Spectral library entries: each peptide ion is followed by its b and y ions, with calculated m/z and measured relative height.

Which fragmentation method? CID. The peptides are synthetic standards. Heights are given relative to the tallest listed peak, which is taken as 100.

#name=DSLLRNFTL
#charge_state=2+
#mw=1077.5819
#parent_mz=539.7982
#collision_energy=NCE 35
mass         Relative     ion
203.066      2.0          b2
233.150      20.0         y2
316.150      7.0          b3
380.218      4.0          y3
382.227      2.0          y6^2+
423.727      6.0          b7^2+
429.234      13.0         b4
438.769      15.0         y7^2+
474.251      100.0        b8^2+
482.285      5.0          y8^2+
494.261      15.0         y4
585.336      16.0         b5
650.362      21.0         y5
699.378      5.0          b6
763.446      17.0         y6
846.447      35.0         b7
876.530      3.0          y7
947.495      18.0         b8
END

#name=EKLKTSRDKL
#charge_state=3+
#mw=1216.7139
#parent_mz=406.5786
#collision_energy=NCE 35
mass         Relative     ion
424.253      25.0         y7^2+
480.795      75.0         y8^2+
543.817      100.0        b9^2+
544.843      100.0        y9^2+
END

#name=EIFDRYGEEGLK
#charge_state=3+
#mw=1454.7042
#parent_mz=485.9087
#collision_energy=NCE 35
mass         Relative     ion
147.113      1.0          y1
243.134      2.0          b2
260.197      1.0          y2
288.155      3.0          y5^2+
317.218      20.0         y3
390.202      32.0         b3
398.198      5.0          y7^2+
441.211      4.0          b7^2+
446.261      12.0         y4
476.248      35.0         y8^2+
533.762      100.0        y9^2+
575.304      10.0         y5
598.765      2.0          b10^2+
607.296      44.0         y10^2+
632.325      39.0         y6
795.388      5.0          y7
END

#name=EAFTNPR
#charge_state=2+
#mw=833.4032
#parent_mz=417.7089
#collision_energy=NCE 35
mass         Relative     ion
175.119      1.0          y1
201.087      4.0          b2
272.172      100.0        y2
317.669      28.0         y5^2+
348.155      2.0          b3
386.215      52.0         y3
487.262      31.0         y4
563.246      1.0          b5
634.331      14.0         y5
END

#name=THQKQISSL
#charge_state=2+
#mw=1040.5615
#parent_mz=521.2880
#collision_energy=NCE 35
mass         Relative     ion
219.134      15.1         y2
239.114      79.4         b2
306.166      15.1         y3
367.172      23.3         b3
368.709      12.3         b6^2+
402.235      1.4          y7^2+
412.225      23.3         b7^2+
419.250      5.5          y4
455.741      49.3         b8^2+
470.764      46.6         y8^2+
495.267      56.2         b4
547.309      5.5          y5
623.326      8.2          b5
675.404      37.0         y6
736.410      53.4         b6
803.462      100.0        y7
823.442      19.2         b7
910.474      2.7          b8
END

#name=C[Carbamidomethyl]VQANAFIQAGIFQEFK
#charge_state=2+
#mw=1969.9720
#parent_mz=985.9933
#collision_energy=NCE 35
mass         Relative     ion
294.181      6.0          y2
388.165      12.0         b3
423.224      9.0          y3
459.202      11.0         b4
470.250      2.0          y8^2+
534.280      8.0          y9^2+
551.282      19.0         y4
573.245      8.0          b5
644.282      21.0         b6
664.356      2.0          y11^2+
698.351      71.0         y5
699.874      32.0         y12^2+
791.350      23.0         b7
792.414      11.0         y14^2+
811.435      15.0         y6
856.444      27.0         y15^2+
868.456      79.0         y7
904.435      32.0         b8
905.978      20.0         y16^2+
939.493      70.0         y8
1032.493     18.0         b9
1067.552     100.0        y9
1103.530     37.0         b10
1160.552     9.0          b11
1180.636     64.0         y10
1273.636     35.0         b12
1327.704     65.0         y11
1398.742     26.0         y12
1420.704     16.0         b13
1512.785     21.0         y13
1548.763     8.0          b14
1583.822     16.0         y14
1677.805     7.0          b15
1711.880     5.0          y15
1824.874     6.0          b16
END

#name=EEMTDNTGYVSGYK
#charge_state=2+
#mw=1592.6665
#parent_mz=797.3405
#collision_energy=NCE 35
mass         Relative     ion
310.176      7.0          y2
367.198      32.6         y3
387.195      4.7          y7^2+
390.133      7.0          b3
454.230      88.4         y4
552.254      7.0          y10^2+
553.298      100.0        y5
602.778      16.3         y11^2+
606.208      14.0         b5
668.298      44.2         y12^2+
716.361      25.6         y6
720.250      7.0          b6
732.819      27.9         y13^2+
773.383      86.0         y7
821.298      7.0          b7
874.430      60.4         y8
988.473      62.8         y9
1041.383     14.0         b9
1103.500     60.4         y10
1140.451     18.6         b10
1204.548     58.2         y11
1227.483     7.0          b11
1335.589     14.0         y12
1447.568     14.0         b13
END

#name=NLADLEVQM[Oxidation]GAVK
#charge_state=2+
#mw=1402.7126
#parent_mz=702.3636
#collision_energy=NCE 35
mass         Relative     ion
228.134      12.5         b2
246.181      12.5         y2
299.171      16.7         b3
317.218      12.5         y3
325.171      8.3          y6^2+
374.240      20.8         y4
414.198      33.3         b4
495.768      4.2          y9^2+
521.275      29.2         y5
527.282      29.2         b5
553.282      12.5         y10^2+
588.800      54.2         y11^2+
645.342      25.0         y12^2+
649.334      100.0        y6
656.325      45.8         b6
748.402      54.2         y7
755.393      33.3         b7
877.445      66.7         y8
883.452      16.7         b8
990.529      37.5         y9
1030.487     25.0         b9
1087.509     8.3          b10
1105.556     66.7         y10
1158.546     33.3         b11
1176.593     50.0         y11
1257.614     62.5         b12
END

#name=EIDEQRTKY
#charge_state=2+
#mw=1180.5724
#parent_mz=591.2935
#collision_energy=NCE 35
mass         Relative     ion
182.081      11.1         y1
243.134      11.1         b2
310.176      22.2         y2
386.185      55.6         b6^2+
411.224      22.2         y3
412.717      77.8         y6^2+
470.230      100.0        y7^2+
500.757      100.0        b8^2+
526.772      66.7         y8^2+
567.325      33.3         y4
695.383      66.7         y5
771.363      22.2         b6
824.426      55.6         y6
872.411      33.3         b7
939.453      77.8         y7
1000.506     22.2         b8
END

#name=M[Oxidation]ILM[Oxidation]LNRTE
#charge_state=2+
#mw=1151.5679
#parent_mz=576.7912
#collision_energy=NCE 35
mass         Relative     ion
249.108      20.3         y2
261.127      29.1         b2
374.211      50.6         b3
390.189      2.5          y6^2+
405.209      36.7         y3
446.731      21.5         y7^2+
452.741      19.0         b7^2+
503.265      57.0         b8^2+
519.252      50.6         y4
521.246      26.6         b4
632.336      58.3         y5
634.330      22.8         b5
748.373      19.0         b6
779.372      86.1         y6
892.456      100.0        y7
904.474      36.7         b7
1005.540     13.9         y8
END

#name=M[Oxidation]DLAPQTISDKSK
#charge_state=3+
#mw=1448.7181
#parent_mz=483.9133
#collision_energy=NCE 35
mass         Relative     ion
263.070      19.2         b2
282.653      3.8          y5^2+
339.195      11.5         y6^2+
362.240      7.7          y3
376.154      23.1         b3
389.719      7.7          y7^2+
447.191      69.2         b4
477.267      23.1         y4
502.275      61.5         y9^2+
537.793      100.0        y10^2+
564.299      50.0         y5
594.335      92.3         y11^2+
651.849      50.0         y12^2+
672.302      7.7          b6
677.383      15.4         y6
773.350      7.7          b7
778.430      15.4         y7
END

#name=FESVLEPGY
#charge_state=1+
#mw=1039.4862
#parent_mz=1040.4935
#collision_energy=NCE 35
mass         Relative     ion
336.155      9.0          y3
364.150      2.0          b3
463.219      1.0          b4
465.198      7.0          y4
576.303      5.0          b5
578.282      3.0          y5
677.350      14.0         y6
705.345      100.0        b6
764.383      4.0          y7
802.398      3.0          b7
859.420      11.0         b8
END

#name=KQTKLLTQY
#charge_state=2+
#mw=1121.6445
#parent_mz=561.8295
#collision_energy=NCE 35
mass         Relative     ion
182.081      5.3          y1
257.161      10.5         b2
310.140      23.7         y2
358.208      13.2         b3
407.263      7.9          b7^2+
411.187      36.8         y3
471.293      84.2         b8^2+
486.303      23.7         b4
497.782      7.9          y8^2+
524.271      10.5         y4
599.388      23.7         b5
637.356      13.2         y5
712.472      65.8         b6
765.451      15.8         y6
813.519      57.9         b7
866.498      68.4         y7
941.578      7.9          b8
994.557      100.0        y8
END

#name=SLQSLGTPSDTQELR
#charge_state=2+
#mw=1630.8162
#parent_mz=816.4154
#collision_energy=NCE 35
mass         Relative     ion
288.203      2.0          y2
329.182      3.0          b3
416.214      3.0          b4
417.246      2.0          y3
529.298      10.0         b5
545.304      2.0          y4
586.320      6.0          b6
646.352      4.0          y5
652.328      7.0          y12^2+
687.367      24.0         b7
716.357      11.0         y13^2+
761.379      4.0          y6
848.411      2.0          y7
871.452      5.0          b9
945.464      100.0        y8
986.479      4.0          b10
1046.511     19.0         y9
1087.527     1.0          b11
1103.533     70.0         y10
1216.617     5.0          y11
1303.649     8.0          y12
1457.712     3.0          b14
END